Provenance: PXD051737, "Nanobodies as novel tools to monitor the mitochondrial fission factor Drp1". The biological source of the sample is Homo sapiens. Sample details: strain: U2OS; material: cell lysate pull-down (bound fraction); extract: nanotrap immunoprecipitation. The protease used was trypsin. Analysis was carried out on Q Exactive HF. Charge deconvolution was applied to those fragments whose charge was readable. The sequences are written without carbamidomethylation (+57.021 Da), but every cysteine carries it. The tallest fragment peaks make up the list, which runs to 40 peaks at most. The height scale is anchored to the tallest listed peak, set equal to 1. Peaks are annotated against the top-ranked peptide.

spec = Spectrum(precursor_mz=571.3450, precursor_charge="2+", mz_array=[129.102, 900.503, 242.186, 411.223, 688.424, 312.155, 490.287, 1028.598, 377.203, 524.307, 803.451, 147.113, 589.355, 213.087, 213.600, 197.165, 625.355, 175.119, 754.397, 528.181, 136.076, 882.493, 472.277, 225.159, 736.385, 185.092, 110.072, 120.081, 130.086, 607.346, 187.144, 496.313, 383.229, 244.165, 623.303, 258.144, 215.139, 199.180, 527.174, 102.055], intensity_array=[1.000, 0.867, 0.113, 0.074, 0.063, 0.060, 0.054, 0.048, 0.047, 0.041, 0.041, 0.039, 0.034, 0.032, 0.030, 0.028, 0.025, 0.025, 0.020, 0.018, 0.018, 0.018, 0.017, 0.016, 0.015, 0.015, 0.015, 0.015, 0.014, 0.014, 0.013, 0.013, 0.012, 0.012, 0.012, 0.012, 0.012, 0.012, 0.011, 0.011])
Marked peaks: {"y1": 147.113, "y3": 377.203, "y4": 490.287, "y5": 589.355, "y6": 688.424, "y7": 803.451, "y8": 900.503, "y9": 1028.598, "b2": 242.186, "y1-18": 129.102, "y1-17": 130.086, "y2-18": 258.144, "y4-18": 472.277, "y8-18": 882.493, "b2-17": 225.159, "internal PD-28": 185.092, "internal IT-28": 187.144, "internal PD": 213.087, "internal IT": 215.139, "internal PDV": 312.155, "internal PDVV": 411.223, "internal PDVVI": 524.307, "internal PDVVIT": 625.355, "immonium E": 102.055}
Best candidate: LKPDVVITEK
Posterior probability: 0.99
Mods: none
Formula: C52H92N12O16
Matched intensity: 91%
Backbone bonds with an ion: 8 of 9
Source protein: T-complex protein 1 subunit gamma (CCT3, P49368)
Species: Homo sapiens
Precursor neutral mass: 1140.675 Da
Peptide ends: one end was not made by the enzyme
Order taken from the database: T8-E9